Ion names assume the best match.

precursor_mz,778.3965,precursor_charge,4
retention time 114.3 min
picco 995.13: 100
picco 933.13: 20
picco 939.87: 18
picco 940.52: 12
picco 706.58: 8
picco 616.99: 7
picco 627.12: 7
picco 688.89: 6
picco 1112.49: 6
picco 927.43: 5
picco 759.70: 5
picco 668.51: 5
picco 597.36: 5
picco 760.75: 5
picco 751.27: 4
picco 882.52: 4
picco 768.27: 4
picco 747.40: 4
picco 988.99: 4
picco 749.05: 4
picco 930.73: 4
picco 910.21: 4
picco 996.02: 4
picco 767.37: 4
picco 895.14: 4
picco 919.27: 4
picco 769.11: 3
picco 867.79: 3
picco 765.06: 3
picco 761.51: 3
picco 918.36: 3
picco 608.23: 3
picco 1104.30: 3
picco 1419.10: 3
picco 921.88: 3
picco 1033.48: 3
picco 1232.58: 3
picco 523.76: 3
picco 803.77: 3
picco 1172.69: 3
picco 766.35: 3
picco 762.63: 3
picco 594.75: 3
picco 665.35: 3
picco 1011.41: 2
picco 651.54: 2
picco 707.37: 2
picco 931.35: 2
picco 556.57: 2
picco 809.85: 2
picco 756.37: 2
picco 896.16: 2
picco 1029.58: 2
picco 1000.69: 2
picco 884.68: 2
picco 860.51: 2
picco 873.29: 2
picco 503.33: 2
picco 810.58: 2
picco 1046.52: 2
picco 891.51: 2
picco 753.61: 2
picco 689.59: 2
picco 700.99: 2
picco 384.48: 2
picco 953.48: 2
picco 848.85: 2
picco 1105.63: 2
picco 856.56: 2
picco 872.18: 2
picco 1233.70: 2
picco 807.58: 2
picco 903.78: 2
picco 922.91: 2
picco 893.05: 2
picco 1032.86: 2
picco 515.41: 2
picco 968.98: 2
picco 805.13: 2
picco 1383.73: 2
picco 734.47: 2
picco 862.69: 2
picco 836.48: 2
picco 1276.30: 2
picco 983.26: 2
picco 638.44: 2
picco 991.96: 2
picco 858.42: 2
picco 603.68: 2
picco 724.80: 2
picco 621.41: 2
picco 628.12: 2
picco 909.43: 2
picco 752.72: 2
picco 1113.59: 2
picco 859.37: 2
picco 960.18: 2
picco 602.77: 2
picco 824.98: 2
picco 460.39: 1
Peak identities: 597.36 -> y5; 668.51 -> y6; 767.37 -> y7; 882.52 -> y8; 1011.41 -> y9; 1112.49 -> y10; 688.89 -> y12++; 753.61 -> y13++; 891.51 -> y15++; 939.87 -> y16++; 933.13 -> y23+++; 995.13 -> y24+++; 1046.52 -> b8; 1232.58 -> b9; 1172.69 -> b18++; 1029.58 -> b8-NH3; 1113.59 -> y10 M+1; 1233.70 -> b9 M+1
Top candidate: KWISRFEVWPYLETYTEDVAHELAK (0.99)
Error: +0.6 ppm | Cleavages seen: 13 of 24 | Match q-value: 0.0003 | Neutral mass: 3109.557 Da | Stretches of unproven order: I3-V8, Y11-L12, T14-Y15, H21-K25

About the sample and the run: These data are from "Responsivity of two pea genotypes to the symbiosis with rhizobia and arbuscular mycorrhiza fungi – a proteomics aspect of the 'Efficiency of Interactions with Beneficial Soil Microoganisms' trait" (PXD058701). Source species: Lathyrus oleraceus. The sample: strain: k-3358 (low responsive); material: root; treatment: non-inoculated control; time: 4 weeks growth; medium: non-sterile soil. Proteins were digested with trypsin. Tandem mass spectra were obtained on LTQ Orbitrap by means of CID fragmentation. Fragment m/z values are accurate only to about 0.5.